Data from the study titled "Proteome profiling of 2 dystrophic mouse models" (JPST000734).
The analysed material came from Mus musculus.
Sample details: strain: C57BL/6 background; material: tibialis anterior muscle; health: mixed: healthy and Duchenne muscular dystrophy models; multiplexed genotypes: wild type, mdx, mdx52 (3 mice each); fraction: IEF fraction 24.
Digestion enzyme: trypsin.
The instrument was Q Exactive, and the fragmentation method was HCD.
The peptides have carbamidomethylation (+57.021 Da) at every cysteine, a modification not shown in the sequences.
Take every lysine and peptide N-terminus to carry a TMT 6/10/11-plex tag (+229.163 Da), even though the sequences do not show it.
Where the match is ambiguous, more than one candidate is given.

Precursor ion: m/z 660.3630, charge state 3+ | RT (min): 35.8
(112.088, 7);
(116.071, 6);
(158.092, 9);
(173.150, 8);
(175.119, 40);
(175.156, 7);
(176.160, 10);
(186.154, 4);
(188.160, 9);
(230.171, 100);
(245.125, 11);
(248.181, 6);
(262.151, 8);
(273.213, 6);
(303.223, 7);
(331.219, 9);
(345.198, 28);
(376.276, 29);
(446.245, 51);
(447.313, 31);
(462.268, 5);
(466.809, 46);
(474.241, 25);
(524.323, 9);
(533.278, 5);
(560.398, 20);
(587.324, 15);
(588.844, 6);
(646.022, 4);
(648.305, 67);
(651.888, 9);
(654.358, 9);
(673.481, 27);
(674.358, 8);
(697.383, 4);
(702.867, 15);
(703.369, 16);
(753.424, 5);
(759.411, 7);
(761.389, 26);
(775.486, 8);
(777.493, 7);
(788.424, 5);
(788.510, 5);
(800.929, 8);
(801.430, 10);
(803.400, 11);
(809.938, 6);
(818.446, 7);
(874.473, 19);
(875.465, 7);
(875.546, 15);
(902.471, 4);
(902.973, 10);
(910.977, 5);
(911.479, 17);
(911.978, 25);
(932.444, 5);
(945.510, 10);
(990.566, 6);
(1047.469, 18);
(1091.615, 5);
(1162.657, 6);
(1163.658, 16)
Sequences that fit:
1) DELSEEDKLTVSR | 99%
Formula: C78[13C]8H145N19[15N]2O31; Calculated monoisotopic mass: 1978.0624 Da; Precursor error: +2.4 ppm; Cleavages seen: 12 of 12; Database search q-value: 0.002; Protein: ATP synthase F(1) complex catalytic subunit beta, mitochondrial (Atp5f1b, P56480); Protein positions: 444-456; Protein's organism: Mus musculus; Specificity: one end was not made by the enzyme; Order not fixed by the main ion series: none
Marked peaks:
(112.088, 7) immonium R-NH3;
(116.071, 6) unknown;
(158.092, 9) y1-NH3;
(173.150, 8) unknown;
(175.119, 40) y1;
(175.156, 7) unknown;
(176.160, 10) unknown;
(186.154, 4) unknown;
(188.160, 9) unknown;
(230.171, 100) tag ion;
(245.125, 11) y2-NH3;
(248.181, 6) unknown;
(262.151, 8) y2;
(273.213, 6) unknown;
(303.223, 7) unknown;
(331.219, 9) unknown;
(345.198, 28) b1;
(376.276, 29) unknown;
(446.245, 51) a2;
(447.313, 31) unknown;
(462.268, 5) y4;
(466.809, 46) y6++;
(474.241, 25) b2;
(524.323, 9) y7++;
(533.278, 5) unknown;
(560.398, 20) unknown;
(587.324, 15) b3;
(588.844, 6) y8++;
(646.022, 4) unknown;
(648.305, 67) unknown;
(651.888, 9) unknown;
(654.358, 9) p-H2O+++;
(673.481, 27) unknown;
(674.358, 8) b4;
(697.383, 4) unknown;
(702.867, 15) b8++;
(703.369, 16) b8++ 13C;
(753.424, 5) y11++;
(759.411, 7) b9++;
(761.389, 26) unknown;
(775.486, 8) unknown;
(777.493, 7) unknown;
(788.424, 5) unknown;
(788.510, 5) unknown;
(800.929, 8) b10-H2O++;
(801.430, 10) b10-H2O++ 13C;
(803.400, 11) b5;
(809.938, 6) b10++;
(818.446, 7) unknown;
(874.473, 19) unknown;
(875.465, 7) unknown;
(875.546, 15) unknown;
(902.471, 4) unknown;
(902.973, 10) unknown;
(910.977, 5) unknown;
(911.479, 17) unknown;
(911.978, 25) unknown;
(932.444, 5) b6;
(945.510, 10) unknown;
(990.566, 6) unknown;
(1047.469, 18) b7;
(1091.615, 5) unknown;
(1162.657, 6) unknown;
(1163.658, 16) unknown